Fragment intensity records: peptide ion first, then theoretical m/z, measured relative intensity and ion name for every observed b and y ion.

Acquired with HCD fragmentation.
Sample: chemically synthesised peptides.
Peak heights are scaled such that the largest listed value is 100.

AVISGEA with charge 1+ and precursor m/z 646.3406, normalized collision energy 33
171.113 100 b2
219.098 21 y2
276.119 23 y3
284.197 47 b3
363.151 42 y4
371.229 23 b4
428.250 8 b5
476.235 27 y5
557.293 10 b6

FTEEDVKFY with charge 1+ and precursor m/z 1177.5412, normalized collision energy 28
249.123 7 b2
329.150 11 y2
378.166 8 b3
457.245 78 y3
507.209 14 b4
556.313 23 y4
622.235 81 b5
671.340 10 y5
721.304 54 b6
800.383 8 y6
849.399 22 b7
929.425 5 y7
996.467 100 b8
1030.473 2 y8

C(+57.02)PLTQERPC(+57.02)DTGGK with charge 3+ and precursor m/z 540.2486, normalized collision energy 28
147.113 20 y1
258.091 10 b2
261.156 10 y3
362.203 35 y4
371.175 25 b3
445.711 10 y8^2
472.222 5 b4
510.232 20 y9^2
574.262 30 y10^2
624.786 100 y11^2
629.271 20 b10^2
681.328 100 y12^2
729.854 65 y13^2
734.314 10 y7
736.816 10 b13^2

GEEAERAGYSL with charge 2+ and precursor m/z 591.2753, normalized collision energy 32
132.102 42 y1
187.071 95 b2
219.134 96 y2
316.114 22 b3
382.197 5 y3
387.151 5 b4
400.680 2 b8^2
482.212 3 b9^2
510.256 2 y5
525.728 2 b10^2
666.357 30 y6
672.295 20 b6
743.332 11 b7
795.400 59 y7
800.353 35 b8
866.437 100 y8
963.417 81 b9
995.479 96 y9
1050.449 29 b10

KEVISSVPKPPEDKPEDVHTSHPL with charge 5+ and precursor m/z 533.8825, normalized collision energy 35
132.102 3 y1
229.155 100 y2
258.145 7 b2
346.180 12 y6^2
357.213 13 b3
366.214 5 y3
377.852 2 y10^3
395.714 16 y7^2
470.297 9 b4
517.749 1 y9^2
533.319 3 b10^2
534.258 11 y14^3
554.293 15 y5
557.329 4 b5
566.275 21 y10^2
566.609 45 y15^3
609.307 10 y16^3
625.995 2 b17^3
630.323 3 y11^2
641.658 3 y17^3
644.361 27 b6
646.366 3 b12^2
687.836 3 y12^2
691.352 10 y6
732.703 3 y20^3
738.386 1 b20^3
743.430 10 b7
790.421 4 y7
800.884 14 y14^2
849.410 37 y15^2
905.448 3 y8
961.984 2 y17^2
1131.543 6 y10
1259.638 1 y11

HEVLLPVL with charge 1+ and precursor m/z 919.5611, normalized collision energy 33
231.170 1 y2
267.109 67 b2
328.223 12 y3
366.177 70 b3
441.307 4 y4
479.261 100 b4
592.345 50 b5
689.398 3 b6
788.466 1 b7

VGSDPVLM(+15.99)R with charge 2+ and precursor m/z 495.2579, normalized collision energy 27
157.097 27 b2
175.119 3 y1
244.129 10 b3
316.183 49 y5^2
322.154 5 y2
359.156 33 b4
373.697 6 y6^2
417.213 3 y7^2
435.238 11 y3
445.724 4 y8^2
456.209 2 b5
534.307 6 y4
555.277 2 b6
631.360 100 y5
668.361 1 b7
746.387 14 y6
833.419 20 y7
890.440 42 y8

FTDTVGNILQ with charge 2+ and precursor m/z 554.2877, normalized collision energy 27
147.076 100 y1
249.123 4 b2
260.160 32 y2
465.198 6 b4
544.309 4 y5
564.266 5 b5
735.331 15 b7
848.415 23 b8
961.499 5 b9

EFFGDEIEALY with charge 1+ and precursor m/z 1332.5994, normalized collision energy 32
182.081 6 y1
277.118 88 b2
424.187 29 b3
481.208 12 b4
596.235 82 b5
725.278 100 b6
838.362 47 b7
909.420 22 y8
967.404 27 b8
1038.442 24 b9

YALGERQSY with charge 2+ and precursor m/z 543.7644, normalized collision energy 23
182.081 10 y1
235.108 74 b2
269.113 9 y2
348.192 16 b3
397.172 1 y3
405.213 3 b4
409.711 1 b7^2
426.714 51 y7^2
453.227 13 b8^2
462.233 5 y8^2
534.256 3 b5
553.273 7 y4
682.315 10 y5
690.357 3 b6
739.337 81 y6
818.416 9 b7
852.421 100 y7
905.448 11 b8
923.458 22 y8